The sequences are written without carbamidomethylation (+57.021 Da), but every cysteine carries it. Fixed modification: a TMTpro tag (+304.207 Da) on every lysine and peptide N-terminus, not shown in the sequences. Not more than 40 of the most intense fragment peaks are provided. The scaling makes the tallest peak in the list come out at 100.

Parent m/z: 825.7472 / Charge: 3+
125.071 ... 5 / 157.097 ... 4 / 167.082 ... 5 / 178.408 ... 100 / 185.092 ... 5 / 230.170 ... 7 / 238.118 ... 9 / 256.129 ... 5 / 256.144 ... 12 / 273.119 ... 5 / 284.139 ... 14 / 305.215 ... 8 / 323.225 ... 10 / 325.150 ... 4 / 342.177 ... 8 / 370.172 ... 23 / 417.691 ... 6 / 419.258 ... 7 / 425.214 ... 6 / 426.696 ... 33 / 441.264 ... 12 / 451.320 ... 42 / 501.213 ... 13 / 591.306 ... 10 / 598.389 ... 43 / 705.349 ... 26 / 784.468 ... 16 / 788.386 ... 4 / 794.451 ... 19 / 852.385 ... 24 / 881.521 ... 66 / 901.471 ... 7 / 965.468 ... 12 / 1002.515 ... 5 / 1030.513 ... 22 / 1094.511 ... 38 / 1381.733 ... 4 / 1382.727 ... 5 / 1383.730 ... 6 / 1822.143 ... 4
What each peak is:
- y1, 451.32
- y2, 598.39
- y3, 784.47
- y4, 881.52
- y4 2+, 441.26
- y9, 1381.73
- b1, 419.26
- b3, 591.31
- b4, 705.35
- b5, 852.39
- b6, 965.47
- b7, 1094.51
- b5-CH4SO, 788.39
- b6-CH4SO, 901.47
- b7-CH4SO, 1030.51
- int. PS-CO, 157.10
- int. PS-H2O, 167.08
- int. PS, 185.09
- int. PSA-H2O, 238.12
- int. PSA, 256.13
- int. PW-CO, 256.14
- int. SAN, 273.12
- int. PW, 284.14
- int. PSAN, 370.17
- int. PSANM, 501.21
- intact tag, 305.22
- y9 isotope, 1382.73
- y9 2nd isotope, 1383.73
Plausible peptides:
* NGDNM[+15.9949]LEPSANMPWFK (prob. 99%)
Modified residues: oxidation on M5
Chemical formula: C97[13C]14H169N23[15N]4O32S2
Precursor error: -0.9 ppm
Explained intensity: 68%
Backbone bonds with an ion: 10 of 15
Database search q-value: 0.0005
Neutral mass: 2474.220 Da
Specificity: one end was not made by the enzyme
Residues the ladder does not order: G2-D3, P8-M12

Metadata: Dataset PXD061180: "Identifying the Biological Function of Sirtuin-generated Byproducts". The sample material stems from Homo sapiens. Digest: trypsin. These are HCD spectra acquired on Orbitrap Fusion Lumos.